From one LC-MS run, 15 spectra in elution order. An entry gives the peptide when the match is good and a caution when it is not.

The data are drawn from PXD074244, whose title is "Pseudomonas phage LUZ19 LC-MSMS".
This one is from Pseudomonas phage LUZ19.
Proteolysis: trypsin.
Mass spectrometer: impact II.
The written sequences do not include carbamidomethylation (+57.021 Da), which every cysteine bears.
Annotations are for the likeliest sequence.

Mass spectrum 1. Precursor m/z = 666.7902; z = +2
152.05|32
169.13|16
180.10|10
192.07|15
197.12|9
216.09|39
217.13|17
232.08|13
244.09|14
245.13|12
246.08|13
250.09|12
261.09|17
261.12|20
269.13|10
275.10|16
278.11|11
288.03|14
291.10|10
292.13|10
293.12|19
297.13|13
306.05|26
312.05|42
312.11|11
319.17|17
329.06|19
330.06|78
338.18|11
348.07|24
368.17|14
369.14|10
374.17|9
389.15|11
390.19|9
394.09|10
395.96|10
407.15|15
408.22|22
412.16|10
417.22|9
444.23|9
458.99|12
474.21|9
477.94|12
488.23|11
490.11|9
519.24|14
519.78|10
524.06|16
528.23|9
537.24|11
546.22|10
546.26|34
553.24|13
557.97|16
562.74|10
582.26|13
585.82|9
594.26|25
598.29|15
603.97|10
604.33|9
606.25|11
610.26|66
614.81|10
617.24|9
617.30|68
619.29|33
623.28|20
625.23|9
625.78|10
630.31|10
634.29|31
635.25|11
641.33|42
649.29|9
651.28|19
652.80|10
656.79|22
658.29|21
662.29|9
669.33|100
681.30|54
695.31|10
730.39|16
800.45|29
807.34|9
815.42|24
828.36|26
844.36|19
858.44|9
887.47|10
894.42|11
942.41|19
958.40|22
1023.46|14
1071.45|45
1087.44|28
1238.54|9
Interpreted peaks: 319.17 is y3 +SGR; 553.24 is y5 +SM[Oxidation]; 610.26 is y6 +G; 681.30 is y7 +A; 844.36 is y8 +Y; 958.40 is y9 +N; 1087.44 is y10 +E; 245.13 is b2 +LM; 374.17 is b3 +E; 488.23 is b4 +N; 651.28 is b5 +Y; 546.26 is y6-CH4SO; 617.30 is y7-CH4SO; 217.13 is a2; 634.29 is parent-CH4SO 2+
Peptide: LMENYAGSM[Oxidation]SGR at M+1 [almost certain]
Molecular formula: C53H86N16O20S2
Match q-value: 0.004

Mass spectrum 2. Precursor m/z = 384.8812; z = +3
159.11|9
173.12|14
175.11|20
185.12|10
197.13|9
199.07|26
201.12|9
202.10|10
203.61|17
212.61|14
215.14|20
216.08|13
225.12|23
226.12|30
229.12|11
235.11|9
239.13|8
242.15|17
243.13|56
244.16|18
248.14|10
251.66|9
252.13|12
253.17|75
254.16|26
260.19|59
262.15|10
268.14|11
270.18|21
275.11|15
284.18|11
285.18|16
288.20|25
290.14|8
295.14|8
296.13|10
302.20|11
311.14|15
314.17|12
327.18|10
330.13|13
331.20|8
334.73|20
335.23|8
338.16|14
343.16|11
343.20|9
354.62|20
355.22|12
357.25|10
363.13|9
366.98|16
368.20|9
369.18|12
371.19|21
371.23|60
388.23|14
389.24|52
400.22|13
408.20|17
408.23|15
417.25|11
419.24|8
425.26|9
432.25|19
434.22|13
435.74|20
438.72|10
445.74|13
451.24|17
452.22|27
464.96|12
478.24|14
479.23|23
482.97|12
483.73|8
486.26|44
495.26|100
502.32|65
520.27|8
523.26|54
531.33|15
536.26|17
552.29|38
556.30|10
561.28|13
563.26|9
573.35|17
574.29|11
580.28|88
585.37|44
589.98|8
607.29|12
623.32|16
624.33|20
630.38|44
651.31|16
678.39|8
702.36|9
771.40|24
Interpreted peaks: 260.19 is y2 +LK; 389.24 is y3 +E; 502.32 is y4 +I; 251.66 is y4 2+; 573.35 is y5 +A; 630.38 is y6 +G; 262.15 is y8 3+ +T[Dehydrated]A; 254.16 is b2 +RP; 369.18 is b3 +D; 452.22 is b4 +T[Dehydrated]; 523.26 is b5 +A; 580.28 is b6 +G; 651.31 is b7 +A; 371.23 is y3-H2O; 434.22 is b4-H2O; 563.26 is b6-NH3; 438.72 is b9-NH3 2+; 495.26 is b10-NH3 2+; 552.29 is a6; 623.32 is a7; 314.17 is AIE internal; 371.19 is GAIE internal
Peptide: RPDT[Dehydrated]AGAIELK [more likely than not]; or RPD[Dehydrated]TAGAIELK [less likely]

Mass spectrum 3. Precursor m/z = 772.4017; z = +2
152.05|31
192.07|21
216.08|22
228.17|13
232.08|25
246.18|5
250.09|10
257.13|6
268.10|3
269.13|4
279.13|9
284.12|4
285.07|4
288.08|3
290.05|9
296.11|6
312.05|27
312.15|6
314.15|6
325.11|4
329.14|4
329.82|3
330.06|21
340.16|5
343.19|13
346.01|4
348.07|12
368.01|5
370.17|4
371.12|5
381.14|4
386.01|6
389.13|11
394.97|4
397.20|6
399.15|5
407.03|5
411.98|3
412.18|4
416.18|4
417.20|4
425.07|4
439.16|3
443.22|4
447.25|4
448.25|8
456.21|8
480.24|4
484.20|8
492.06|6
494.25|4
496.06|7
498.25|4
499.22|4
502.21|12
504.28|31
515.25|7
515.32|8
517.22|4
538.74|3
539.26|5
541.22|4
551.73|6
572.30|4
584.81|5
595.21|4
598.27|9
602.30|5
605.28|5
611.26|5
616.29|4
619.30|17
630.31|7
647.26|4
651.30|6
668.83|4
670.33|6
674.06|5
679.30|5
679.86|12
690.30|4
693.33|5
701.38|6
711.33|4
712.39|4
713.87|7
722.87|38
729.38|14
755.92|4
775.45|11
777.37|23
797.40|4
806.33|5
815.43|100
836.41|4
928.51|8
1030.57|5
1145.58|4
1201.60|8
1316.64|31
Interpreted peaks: 246.18 is y2 +VK; 447.25 is y5 +GGS; 504.28 is y6 +G; 619.30 is y7 +D; 815.43 is y9 +PV; 928.51 is y10 +L; 1201.60 is y13 +GDT; 1316.64 is y14 +N[Deamidated]; 722.87 is y15 2+ +K; 228.17 is b2 +VK; 343.19 is b3 +N[Deamidated]; 515.25 is b5 +GD; 616.29 is b6 +T; 729.38 is b7 +L; 797.40 is y9-H2O; 713.87 is y15-H2O 2+; 598.27 is b6-H2O; 701.38 is a7; 312.15 is PVD internal; 329.14 is VDGG internal; 416.18 is KN[Deamidated]GD internal
Peptide: VKN[Deamidated]GDTLPVDGGGSVK [almost certain]
Molecular formula: C65H110N18O25
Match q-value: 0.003

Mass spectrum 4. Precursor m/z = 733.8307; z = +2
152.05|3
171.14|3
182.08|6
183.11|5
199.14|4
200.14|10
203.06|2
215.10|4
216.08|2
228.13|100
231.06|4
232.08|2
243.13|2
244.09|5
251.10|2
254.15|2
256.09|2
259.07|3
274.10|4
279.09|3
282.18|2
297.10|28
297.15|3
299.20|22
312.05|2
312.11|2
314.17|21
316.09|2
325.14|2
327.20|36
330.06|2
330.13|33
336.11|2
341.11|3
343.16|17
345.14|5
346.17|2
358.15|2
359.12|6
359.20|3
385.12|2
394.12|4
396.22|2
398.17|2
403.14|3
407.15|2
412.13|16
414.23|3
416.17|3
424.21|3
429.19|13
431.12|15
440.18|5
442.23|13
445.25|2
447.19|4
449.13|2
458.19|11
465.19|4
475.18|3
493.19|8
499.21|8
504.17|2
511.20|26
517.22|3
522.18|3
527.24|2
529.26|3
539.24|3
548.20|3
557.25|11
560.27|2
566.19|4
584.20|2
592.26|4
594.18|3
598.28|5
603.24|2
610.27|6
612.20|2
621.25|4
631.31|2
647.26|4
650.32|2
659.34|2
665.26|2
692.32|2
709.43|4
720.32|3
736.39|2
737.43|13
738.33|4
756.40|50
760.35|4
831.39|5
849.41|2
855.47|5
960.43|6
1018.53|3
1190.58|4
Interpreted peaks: 659.34 is y7; 756.40 is y8 +P; 855.47 is y9 +V; 1018.53 is y10 +Y; 1190.58 is y12 +GD; 449.13 is b4; 612.20 is b5 +Y; 259.07 is b2-H2O; 316.09 is b3-H2O; 431.12 is b4-H2O; 548.20 is b5-CH4SO; 594.18 is b5-H2O; 647.26 is b6-CH4SO; 584.20 is a5
Peptide: EM[Oxidation]GDYVPGGAEAVR [more likely than not]

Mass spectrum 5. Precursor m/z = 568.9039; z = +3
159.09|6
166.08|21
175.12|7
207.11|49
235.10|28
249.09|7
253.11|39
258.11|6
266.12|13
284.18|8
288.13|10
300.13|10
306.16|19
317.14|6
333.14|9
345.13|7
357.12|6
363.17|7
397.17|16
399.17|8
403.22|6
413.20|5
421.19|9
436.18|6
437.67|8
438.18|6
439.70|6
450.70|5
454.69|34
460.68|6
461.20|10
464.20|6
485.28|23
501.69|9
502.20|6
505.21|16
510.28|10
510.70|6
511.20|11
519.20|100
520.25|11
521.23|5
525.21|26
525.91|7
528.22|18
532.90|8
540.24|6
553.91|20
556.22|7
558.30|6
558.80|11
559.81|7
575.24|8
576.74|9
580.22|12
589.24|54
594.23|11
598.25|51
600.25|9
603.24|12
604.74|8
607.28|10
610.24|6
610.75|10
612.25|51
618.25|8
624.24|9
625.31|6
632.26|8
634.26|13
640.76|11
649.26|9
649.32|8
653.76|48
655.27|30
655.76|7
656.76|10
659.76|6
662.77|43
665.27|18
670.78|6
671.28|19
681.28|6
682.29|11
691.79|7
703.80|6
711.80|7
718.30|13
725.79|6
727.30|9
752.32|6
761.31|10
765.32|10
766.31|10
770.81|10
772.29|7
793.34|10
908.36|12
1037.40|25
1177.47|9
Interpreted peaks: 253.11 is y2 +SF; 266.12 is b2 +HQ; 528.22 is b4 +FD; 665.27 is b5 +H; 333.14 is b5 2+; 793.34 is b6 +Q; 397.17 is b6 2+; 908.36 is b7 +D; 454.69 is b7 2+; 1037.40 is b8 +E; 519.20 is b8 2+; 612.25 is b9 2+ +W; 662.77 is b10 2+ +T; 235.10 is y2-H2O; 363.17 is y3-H2O; 249.09 is b2-NH3; 511.20 is b4-NH3; 510.70 is b8-NH3 2+; 603.24 is b9-H2O 2+; 653.76 is b10-H2O 2+; 761.31 is b12-H2O 2+; 317.14 is TQS internal
Peptide: HQFDHQDEWTQSF [almost certain]
Molecular formula: C76H97N21O25
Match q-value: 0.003
Termini: one end was not made by the enzyme

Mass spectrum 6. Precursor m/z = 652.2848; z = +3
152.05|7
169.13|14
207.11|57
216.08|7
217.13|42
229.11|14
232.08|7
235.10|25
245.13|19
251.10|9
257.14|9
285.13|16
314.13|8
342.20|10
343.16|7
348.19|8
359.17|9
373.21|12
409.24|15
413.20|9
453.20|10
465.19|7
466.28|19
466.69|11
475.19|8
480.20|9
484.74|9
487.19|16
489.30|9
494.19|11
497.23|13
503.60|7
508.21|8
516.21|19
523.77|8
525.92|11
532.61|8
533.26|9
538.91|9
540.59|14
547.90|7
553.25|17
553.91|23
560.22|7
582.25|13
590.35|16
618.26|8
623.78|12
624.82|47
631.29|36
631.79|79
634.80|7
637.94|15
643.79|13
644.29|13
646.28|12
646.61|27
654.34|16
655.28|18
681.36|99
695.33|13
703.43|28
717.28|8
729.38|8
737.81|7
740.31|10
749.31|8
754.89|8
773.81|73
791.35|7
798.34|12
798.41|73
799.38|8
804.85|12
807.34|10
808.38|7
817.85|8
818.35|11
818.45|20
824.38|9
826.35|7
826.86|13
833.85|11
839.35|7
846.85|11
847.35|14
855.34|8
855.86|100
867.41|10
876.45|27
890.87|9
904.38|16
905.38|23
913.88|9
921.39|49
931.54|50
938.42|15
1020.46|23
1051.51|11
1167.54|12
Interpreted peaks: nothing assigned
Peptide: not identified

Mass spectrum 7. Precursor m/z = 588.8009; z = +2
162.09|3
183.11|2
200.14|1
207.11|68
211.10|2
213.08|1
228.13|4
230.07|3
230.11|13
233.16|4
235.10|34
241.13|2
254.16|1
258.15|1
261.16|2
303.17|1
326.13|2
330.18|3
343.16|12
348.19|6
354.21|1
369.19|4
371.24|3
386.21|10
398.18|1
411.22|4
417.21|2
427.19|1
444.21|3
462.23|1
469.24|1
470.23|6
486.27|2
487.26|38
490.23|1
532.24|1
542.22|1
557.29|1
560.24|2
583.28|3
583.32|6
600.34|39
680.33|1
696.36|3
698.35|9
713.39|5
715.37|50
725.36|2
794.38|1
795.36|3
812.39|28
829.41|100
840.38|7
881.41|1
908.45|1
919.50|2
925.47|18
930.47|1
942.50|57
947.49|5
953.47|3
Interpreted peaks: 230.11 is y2 +PN; 386.21 is y3 +R; 487.26 is y4 +T; 600.34 is y5 +L; 715.37 is y6 +D; 829.41 is y7 +N; 942.50 is y8 +L; 235.10 is b2 +SF; 348.19 is b3 +L; 462.23 is b4 +N; 947.49 is b8; 213.08 is y2-NH3; 369.19 is y3-NH3; 469.24 is y4-H2O; 470.23 is y4-NH3; 583.32 is y5-NH3; 698.35 is y6-NH3; 812.39 is y7-NH3; 925.47 is y8-NH3; 330.18 is b3-H2O; 560.24 is b5-NH3; 930.47 is b8-NH3; 207.11 is a2; 919.50 is a8; 258.15 is TR internal; 343.16 is LND internal; 371.24 is LTR internal; 444.21 is NDLT internal; 486.27 is DLTR internal; 490.23 is FLND internal
Peptide: SFLNDLTRPN [almost certain]
Molecular formula: C51H81N15O17
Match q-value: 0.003
Termini: one end was not made by the enzyme

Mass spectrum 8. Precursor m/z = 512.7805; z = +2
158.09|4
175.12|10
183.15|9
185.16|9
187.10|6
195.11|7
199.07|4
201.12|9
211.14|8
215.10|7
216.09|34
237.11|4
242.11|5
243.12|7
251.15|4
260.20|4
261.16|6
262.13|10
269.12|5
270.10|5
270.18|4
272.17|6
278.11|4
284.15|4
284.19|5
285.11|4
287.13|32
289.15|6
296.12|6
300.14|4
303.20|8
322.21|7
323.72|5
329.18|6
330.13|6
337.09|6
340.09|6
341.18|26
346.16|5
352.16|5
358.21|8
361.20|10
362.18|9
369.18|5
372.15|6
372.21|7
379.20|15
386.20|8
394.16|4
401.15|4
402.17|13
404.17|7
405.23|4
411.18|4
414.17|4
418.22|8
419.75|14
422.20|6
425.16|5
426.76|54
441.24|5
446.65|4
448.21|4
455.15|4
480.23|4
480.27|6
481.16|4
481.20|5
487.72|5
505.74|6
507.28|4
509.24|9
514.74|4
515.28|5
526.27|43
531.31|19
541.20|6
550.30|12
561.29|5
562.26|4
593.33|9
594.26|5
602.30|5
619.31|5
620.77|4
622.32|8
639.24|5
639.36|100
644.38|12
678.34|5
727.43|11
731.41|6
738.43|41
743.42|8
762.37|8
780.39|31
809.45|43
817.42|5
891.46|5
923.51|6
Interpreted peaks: 175.12 is y1 +R; 379.20 is y3 +FG; 526.27 is y4 +F; 639.36 is y5 +L; 738.43 is y6 +V; 809.45 is y7 +A; 405.23 is y7 2+; 923.51 is y8 +N; 216.09 is b2 +TN; 287.13 is b3 +A; 386.20 is b4 +V; 158.09 is y1-NH3; 362.18 is y3-NH3; 509.24 is y4-NH3; 622.32 is y5-NH3; 361.20 is y6-NH3 2+; 199.07 is b2-NH3; 269.12 is b3-H2O; 270.10 is b3-NH3; 369.18 is b4-NH3; 358.21 is a4; 284.19 is AVL internal
Peptide: TNAVLFFGR [almost certain]
Molecular formula: C48H73N13O12
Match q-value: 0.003
Termini: one end was not made by the enzyme

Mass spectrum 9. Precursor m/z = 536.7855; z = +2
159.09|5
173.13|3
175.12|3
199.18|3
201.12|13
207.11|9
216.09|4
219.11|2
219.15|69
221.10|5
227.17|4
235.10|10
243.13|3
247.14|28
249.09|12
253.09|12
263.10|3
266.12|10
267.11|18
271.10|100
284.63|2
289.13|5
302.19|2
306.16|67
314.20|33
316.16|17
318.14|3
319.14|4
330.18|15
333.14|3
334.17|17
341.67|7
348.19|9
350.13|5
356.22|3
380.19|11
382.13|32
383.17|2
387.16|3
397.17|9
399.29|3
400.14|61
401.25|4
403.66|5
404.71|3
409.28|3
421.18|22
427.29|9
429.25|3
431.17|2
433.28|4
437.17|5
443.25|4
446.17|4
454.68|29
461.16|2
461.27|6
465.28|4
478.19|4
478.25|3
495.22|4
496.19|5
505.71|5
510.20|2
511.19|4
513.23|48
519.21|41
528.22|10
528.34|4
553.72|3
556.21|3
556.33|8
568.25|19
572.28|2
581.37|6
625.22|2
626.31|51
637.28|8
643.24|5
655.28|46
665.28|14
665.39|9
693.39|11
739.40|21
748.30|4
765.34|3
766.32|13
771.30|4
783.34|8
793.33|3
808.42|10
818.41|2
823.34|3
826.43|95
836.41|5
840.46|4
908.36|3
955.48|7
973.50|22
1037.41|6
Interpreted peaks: 271.10 is y2 +HD; 400.14 is y3 +E; 513.23 is y4 +L; 626.31 is y5 +L; 739.40 is y6 +L; 826.43 is y7 +S; 973.50 is y8 +F; 247.14 is b2 +VF; 334.17 is b3 +S; 253.09 is y2-H2O; 382.13 is y3-H2O; 495.22 is y4-H2O; 808.42 is y7-H2O; 404.71 is y7-H2O 2+; 955.48 is y8-H2O; 478.25 is y8-H2O 2+; 316.16 is b3-H2O; 429.25 is b4-H2O; 219.15 is a2; 243.13 is LE internal; 249.09 is EH-H2O internal; 267.11 is EH internal; 314.20 is SLL internal; 330.18 is FSL-H2O internal; 348.19 is FSL internal; 356.22 is LLE internal; 380.19 is LEH internal; 427.29 is SLLL internal; 461.27 is FSLL internal
Peptide: VFSLLLEHD [almost certain]
Molecular formula: C50H77N11O15
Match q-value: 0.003
Termini: one end was not made by the enzyme

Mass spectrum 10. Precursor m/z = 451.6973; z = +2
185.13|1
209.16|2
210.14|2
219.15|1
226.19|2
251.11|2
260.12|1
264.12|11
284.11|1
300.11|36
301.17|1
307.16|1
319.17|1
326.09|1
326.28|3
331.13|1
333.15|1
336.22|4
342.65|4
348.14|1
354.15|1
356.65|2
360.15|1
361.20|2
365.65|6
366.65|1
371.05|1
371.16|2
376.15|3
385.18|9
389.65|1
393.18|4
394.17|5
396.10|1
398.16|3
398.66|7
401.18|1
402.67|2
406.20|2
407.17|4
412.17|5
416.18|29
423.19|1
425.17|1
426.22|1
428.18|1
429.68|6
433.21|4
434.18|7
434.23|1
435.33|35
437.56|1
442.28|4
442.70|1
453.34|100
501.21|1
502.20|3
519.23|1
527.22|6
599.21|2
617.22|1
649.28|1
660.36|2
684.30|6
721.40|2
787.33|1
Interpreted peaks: 599.21 is b6; 442.70 is parent-H2O 2+
Peptide: GIGAFDITA with a calcium ion in place of two protons (+37.947 Da) (unlocalised) [less likely]

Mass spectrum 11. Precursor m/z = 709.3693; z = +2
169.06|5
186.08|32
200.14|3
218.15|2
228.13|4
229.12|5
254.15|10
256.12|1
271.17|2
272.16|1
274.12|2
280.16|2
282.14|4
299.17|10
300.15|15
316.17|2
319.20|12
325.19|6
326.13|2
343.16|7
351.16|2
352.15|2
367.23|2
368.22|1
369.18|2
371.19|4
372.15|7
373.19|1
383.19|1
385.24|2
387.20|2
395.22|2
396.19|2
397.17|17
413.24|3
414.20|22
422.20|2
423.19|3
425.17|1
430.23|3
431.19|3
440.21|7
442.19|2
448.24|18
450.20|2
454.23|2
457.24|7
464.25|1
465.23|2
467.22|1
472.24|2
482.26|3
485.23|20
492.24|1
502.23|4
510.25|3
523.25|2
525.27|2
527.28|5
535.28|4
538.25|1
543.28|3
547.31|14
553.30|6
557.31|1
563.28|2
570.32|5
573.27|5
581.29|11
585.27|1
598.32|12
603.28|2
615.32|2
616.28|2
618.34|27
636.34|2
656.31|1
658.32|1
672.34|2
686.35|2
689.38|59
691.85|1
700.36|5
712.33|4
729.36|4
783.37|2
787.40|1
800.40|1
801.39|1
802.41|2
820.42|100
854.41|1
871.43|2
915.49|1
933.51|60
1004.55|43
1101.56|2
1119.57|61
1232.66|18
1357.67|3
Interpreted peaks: 218.15 is y2 +AK; 319.20 is y3 +T; 448.24 is y4 +E; 547.31 is y5 +V; 618.34 is y6 +A; 689.38 is y7 +A; 820.42 is y8 +M; 933.51 is y9 +L; 1004.55 is y10 +A; 1119.57 is y11 +D; 1232.66 is y12 +L; 186.08 is b2 +AN; 299.17 is b3 +L; 414.20 is b4 +D; 485.23 is b5 +A; 598.32 is b6 +L; 729.36 is b7 +M; 800.40 is b8 +A; 871.43 is b9 +A; 430.23 is y4-H2O; 802.41 is y8-H2O; 915.49 is y9-H2O; 1101.56 is y11-H2O; 169.06 is b2-NH3; 282.14 is b3-NH3; 396.19 is b4-H2O; 397.17 is b4-NH3; 467.22 is b5-H2O; 581.29 is b6-NH3; 712.33 is b7-NH3; 783.37 is b8-NH3; 854.41 is b9-NH3; 271.17 is a3; 457.24 is a5; 570.32 is a6; 700.36 is parent-H2O 2+; 300.15 is LDA internal; 316.17 is ALM internal; 343.16 is NLD internal; 371.19 is AAVE internal; 373.19 is MAAV internal; 387.20 is ALMA internal; 413.24 is LDAL internal; 431.19 is DALM internal
Peptide: ANLDALMAAVETAK [almost certain]
Molecular formula: C60H104N16O21S
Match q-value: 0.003
Termini: one end was not made by the enzyme

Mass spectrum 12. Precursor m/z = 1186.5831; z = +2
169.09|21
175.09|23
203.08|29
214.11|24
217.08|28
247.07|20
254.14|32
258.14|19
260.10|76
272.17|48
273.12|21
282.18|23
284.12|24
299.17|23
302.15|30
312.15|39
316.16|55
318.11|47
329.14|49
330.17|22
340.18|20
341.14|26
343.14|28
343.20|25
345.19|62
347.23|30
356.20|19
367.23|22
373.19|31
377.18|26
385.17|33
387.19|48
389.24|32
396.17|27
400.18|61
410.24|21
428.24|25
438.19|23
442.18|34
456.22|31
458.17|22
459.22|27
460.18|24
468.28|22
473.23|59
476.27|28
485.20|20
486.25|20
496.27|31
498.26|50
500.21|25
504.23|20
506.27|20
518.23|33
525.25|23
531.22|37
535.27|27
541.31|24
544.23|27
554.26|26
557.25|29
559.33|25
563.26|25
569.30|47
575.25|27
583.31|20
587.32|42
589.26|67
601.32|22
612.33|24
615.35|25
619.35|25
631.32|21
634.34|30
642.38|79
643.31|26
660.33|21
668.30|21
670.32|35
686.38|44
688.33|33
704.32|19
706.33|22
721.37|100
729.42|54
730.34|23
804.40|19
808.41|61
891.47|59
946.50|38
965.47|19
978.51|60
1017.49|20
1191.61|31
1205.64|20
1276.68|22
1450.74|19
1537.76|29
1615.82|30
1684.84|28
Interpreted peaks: 347.23 is y3 +SLK; 476.27 is y4 +E; 634.34 is y6 +SA; 721.37 is y7 +S; 891.47 is y9 +GI; 978.51 is y10 +S; 1205.64 is y12 +NL; 1276.68 is y13 +A; 1450.74 is y15 +SS; 1537.76 is y16 +S; 1684.84 is y17 +F; 260.10 is b3 +AMG; 373.19 is b4 +I; 589.26 is b6 +TD; 688.33 is b7 +V; 456.22 is b5-H2O; 670.32 is b7-H2O; 660.33 is a7; 273.12 is SAN internal; 330.17 is ITD internal; 387.19 is GITD internal
Peptide: AMGITDVFSSSANLSGISSAESLK [almost certain]
Molecular formula: C100H166N26O38S
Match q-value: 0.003
Termini: one end was not made by the enzyme

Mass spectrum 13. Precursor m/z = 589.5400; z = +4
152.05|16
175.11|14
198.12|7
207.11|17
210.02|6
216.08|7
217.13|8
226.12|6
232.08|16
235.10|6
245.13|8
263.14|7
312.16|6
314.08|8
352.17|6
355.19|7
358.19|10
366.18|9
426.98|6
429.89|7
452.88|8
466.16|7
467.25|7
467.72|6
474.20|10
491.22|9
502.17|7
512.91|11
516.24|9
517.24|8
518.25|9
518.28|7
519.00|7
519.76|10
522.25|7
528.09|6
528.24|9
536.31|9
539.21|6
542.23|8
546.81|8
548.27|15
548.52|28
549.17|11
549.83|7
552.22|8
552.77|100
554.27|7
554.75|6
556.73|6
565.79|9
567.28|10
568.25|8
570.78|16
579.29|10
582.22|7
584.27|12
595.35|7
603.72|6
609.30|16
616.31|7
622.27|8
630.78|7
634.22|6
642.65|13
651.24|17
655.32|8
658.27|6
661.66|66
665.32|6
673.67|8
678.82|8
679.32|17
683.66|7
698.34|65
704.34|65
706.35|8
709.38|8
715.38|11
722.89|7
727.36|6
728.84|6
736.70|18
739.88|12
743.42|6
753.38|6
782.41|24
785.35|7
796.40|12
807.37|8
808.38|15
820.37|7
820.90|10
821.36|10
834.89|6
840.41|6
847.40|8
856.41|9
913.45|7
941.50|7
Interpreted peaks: nothing assigned
Peptide: unknown

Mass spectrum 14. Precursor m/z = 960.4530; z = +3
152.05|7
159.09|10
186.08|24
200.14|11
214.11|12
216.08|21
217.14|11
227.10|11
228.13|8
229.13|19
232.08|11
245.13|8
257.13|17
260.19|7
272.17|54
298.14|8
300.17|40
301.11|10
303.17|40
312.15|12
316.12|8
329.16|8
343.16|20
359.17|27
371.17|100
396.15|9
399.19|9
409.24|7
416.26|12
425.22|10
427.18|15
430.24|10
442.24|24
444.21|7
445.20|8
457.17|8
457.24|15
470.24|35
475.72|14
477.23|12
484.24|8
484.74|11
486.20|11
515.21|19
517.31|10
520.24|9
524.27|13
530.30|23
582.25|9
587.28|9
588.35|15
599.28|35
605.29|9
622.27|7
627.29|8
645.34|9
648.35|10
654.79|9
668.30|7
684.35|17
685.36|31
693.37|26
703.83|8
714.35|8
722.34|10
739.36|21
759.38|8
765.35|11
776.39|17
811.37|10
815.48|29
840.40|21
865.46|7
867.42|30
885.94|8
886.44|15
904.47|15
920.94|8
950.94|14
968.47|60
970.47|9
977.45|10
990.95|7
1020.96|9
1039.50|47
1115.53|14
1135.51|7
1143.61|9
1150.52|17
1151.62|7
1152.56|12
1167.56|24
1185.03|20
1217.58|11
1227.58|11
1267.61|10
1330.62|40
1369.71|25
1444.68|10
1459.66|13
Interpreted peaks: 303.17 is y3 +GAR; 416.26 is y4 +I; 530.30 is y5 +N; 693.37 is y6 +Y; 840.40 is y7 +M[Oxidation]; 968.47 is y8 +Q; 484.74 is y8 2+; 1115.53 is y9 +F; 1444.68 is y12 +LDT; 300.17 is b2 +LW; 668.30 is b10 2+; 229.13 is y2-NH3; 904.47 is y8-CH4SO; 1267.61 is y11-CH4SO; 714.35 is y12-NH3 2+; 272.17 is a2
Peptide: LWEDNEKFSWVLDTFQM[Oxidation]YNIGAR at M+1 [more likely than not]; or LWEDN[Deamidated]EKFSWVLDTFQM[Oxidation]YNIGAR [less likely]

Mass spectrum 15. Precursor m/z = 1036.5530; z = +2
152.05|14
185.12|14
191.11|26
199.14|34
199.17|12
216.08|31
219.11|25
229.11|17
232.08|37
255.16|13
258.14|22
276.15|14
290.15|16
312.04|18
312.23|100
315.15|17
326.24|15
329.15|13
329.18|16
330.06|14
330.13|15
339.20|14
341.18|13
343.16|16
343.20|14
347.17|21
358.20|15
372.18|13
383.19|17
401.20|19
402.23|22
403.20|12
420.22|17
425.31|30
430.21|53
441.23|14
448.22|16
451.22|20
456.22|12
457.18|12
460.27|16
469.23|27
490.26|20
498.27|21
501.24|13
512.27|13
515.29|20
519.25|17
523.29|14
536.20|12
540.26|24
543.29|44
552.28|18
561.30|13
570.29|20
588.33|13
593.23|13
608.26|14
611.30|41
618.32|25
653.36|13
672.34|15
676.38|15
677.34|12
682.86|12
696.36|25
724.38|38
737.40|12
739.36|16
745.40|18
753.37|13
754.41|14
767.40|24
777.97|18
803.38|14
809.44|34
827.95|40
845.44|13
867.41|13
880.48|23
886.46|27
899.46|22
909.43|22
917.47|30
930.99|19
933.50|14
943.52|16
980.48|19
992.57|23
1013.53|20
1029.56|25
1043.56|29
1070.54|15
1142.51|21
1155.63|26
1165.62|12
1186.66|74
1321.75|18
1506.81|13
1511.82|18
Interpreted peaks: 886.46 is y9; 1155.63 is y11 +IR; 1511.82 is y14 +ENL; 219.11 is b2 +AF; 290.15 is b3 +A; 347.17 is b4 +G; 448.22 is b5 +T; 561.30 is b6 +I; 917.47 is b9 +ENL; 1186.66 is b11 +IR; 827.95 is b15 2+; 258.14 is y3-H2O; 329.18 is y4-H2O; 430.21 is b5-H2O; 543.29 is b6-H2O; 672.34 is b7-H2O; 899.46 is b9-H2O; 1013.53 is b10-NH3; 754.41 is b14-H2O 2+; 191.11 is a2; 420.22 is a5; 330.13 is EEA internal; 343.20 is AGTI internal; 469.23 is PLEE internal; 540.26 is PLEEA internal; 611.30 is PLEEAA internal
Peptide: AFAGTIENLIRPLEEAALGS [more likely than not]